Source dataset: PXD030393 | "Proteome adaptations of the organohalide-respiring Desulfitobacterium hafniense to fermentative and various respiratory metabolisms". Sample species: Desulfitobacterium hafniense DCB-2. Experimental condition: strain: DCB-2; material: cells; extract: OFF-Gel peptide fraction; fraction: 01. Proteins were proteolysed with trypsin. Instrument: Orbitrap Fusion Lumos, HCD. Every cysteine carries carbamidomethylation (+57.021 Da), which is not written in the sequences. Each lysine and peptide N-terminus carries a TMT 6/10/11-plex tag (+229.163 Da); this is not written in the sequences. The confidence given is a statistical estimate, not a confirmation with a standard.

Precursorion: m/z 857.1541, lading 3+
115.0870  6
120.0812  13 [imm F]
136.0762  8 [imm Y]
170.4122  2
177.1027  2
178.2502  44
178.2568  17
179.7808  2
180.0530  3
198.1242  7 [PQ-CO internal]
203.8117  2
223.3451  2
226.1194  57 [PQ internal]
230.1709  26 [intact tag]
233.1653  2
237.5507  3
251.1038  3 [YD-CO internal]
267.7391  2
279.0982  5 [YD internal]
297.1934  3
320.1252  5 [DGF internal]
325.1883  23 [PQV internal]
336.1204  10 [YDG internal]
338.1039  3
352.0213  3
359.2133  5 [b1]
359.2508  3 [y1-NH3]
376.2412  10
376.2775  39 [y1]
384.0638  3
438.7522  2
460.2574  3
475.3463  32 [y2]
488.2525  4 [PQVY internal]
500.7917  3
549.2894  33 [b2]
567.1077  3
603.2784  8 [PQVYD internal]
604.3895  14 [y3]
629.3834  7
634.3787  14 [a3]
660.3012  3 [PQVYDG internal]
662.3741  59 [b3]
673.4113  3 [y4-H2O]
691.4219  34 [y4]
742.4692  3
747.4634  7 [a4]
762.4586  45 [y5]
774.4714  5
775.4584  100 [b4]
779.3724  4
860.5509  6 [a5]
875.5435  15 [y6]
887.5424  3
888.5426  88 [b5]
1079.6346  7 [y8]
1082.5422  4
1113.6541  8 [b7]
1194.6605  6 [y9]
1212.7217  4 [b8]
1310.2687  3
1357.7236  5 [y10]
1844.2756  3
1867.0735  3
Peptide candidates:
1) EW[Trp->Kynurenin]LIIPQVYDGFIASEVK	probable
Modifications: oxidation to kynurenine on W2; Theoretical neutral mass: 2568.4245 Da; Mass error: +6.2 ppm; Share of listed intensity explained: 82%; Protein match: MazG family protein (Dhaf_0134, B8FZC0); Taxon: Desulfitobacterium hafniense; Precursor neutral mass: 2568.440 Da; Order not shown by the fragments: P6-Q7, G11-F12